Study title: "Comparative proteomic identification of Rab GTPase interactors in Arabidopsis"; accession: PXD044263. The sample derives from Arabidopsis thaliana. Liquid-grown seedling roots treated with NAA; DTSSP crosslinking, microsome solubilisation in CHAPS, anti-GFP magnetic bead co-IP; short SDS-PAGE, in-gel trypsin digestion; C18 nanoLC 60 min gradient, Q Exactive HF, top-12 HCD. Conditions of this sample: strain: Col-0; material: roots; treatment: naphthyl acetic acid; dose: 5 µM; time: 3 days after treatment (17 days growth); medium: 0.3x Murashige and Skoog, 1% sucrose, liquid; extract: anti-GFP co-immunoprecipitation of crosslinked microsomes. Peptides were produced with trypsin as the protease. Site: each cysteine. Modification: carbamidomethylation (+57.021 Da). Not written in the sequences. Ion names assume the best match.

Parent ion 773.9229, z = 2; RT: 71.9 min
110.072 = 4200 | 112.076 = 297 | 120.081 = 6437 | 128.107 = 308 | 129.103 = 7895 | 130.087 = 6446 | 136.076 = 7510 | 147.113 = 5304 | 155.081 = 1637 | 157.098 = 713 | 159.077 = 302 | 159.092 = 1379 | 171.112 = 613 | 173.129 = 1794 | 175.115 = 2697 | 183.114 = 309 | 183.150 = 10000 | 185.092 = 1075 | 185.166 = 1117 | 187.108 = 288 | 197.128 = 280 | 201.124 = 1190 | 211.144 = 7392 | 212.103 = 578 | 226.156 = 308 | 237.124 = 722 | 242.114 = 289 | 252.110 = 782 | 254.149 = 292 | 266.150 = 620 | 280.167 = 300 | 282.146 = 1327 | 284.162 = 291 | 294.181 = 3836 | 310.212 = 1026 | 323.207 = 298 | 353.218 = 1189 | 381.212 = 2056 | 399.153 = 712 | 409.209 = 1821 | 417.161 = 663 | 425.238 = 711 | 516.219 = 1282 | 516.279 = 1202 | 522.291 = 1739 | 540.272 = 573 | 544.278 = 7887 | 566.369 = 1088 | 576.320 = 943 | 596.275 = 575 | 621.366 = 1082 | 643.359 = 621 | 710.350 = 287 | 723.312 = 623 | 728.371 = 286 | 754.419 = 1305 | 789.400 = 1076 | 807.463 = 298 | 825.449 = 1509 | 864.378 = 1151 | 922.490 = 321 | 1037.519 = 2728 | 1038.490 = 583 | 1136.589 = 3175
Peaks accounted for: {"y1+": 147.113, "y2+": 294.181, "y3+": 409.209, "y4+": 522.291, "y5+": 621.366, "y7+": 807.463, "y8+": 922.490, "y9+": 1037.519, "y10+": 1136.589, "b2+": 201.124, "y1-H2O+": 129.103, "y1-NH3+": 130.087, "b2-H2O+": 183.114, "b3-H2O+": 280.167, "a2+": 173.129, "internal-PLV": 310.212, "internal-VDDS": 417.161, "internal-PLVD": 425.238, "imm(F)": 120.081}
Peptide call: VTPLVDDSVVIDFK
Match confidence: secure
Mods: none
Formula: C71H115N15O23
Calculated monoisotopic mass: 1545.8290 Da
Intensity explained: 40%
Measured neutral mass: 1545.831 Da
Residues whose order the peaks leave open: V1-T2, P3-L4, S8-V9